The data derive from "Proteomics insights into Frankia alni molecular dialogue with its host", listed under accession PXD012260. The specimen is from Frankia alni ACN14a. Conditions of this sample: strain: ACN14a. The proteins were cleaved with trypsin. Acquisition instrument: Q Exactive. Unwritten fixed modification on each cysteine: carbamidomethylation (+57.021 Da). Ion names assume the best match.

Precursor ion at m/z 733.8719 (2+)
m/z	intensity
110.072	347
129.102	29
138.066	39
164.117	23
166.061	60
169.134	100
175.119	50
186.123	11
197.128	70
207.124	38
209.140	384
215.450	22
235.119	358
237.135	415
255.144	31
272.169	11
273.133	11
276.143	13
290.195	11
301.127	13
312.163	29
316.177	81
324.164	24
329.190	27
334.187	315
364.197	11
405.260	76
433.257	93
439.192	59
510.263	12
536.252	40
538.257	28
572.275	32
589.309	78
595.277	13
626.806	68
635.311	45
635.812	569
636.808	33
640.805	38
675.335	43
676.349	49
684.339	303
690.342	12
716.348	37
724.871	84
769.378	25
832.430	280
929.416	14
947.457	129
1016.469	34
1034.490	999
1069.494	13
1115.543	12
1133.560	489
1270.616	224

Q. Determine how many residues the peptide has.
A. Length: 14 residues.

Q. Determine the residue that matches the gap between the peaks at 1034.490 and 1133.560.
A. Peak-to-peak difference 99.070; matches valine (V), residue mass 99.068.

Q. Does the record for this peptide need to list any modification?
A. No modification to report.

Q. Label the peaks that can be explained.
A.
mz,ion
175.119,y(1)
272.169,y(2)
329.190,y(3)
589.309,y(5)
832.430,y(8)
947.457,y(9)
1034.490,y(10)
1133.560,y(11)
1270.616,y(12)
635.812,y(12)++
684.339,y(13)++
197.128,b(2)
334.187,b(3)
433.257,b(4)
635.311,b(6)
255.144,y(2)-NH3
312.163,y(3)-NH3
1115.543,y(11)-H2O
626.806,y(12)-H2O++
675.335,y(13)-H2O++
316.177,b(3)-H2O
169.134,a(2)
405.260,a(4)
724.871,parent-H2O++
207.124,int PH-CO
209.140,int HV-CO
235.119,int PH
237.135,int HV
324.164,int HVS
439.192,int HVSD
110.072,immonium H

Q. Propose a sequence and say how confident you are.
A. VPHVSDVGSPYGPR, probability 99%

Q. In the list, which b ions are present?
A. b2, b3, b4 and b6.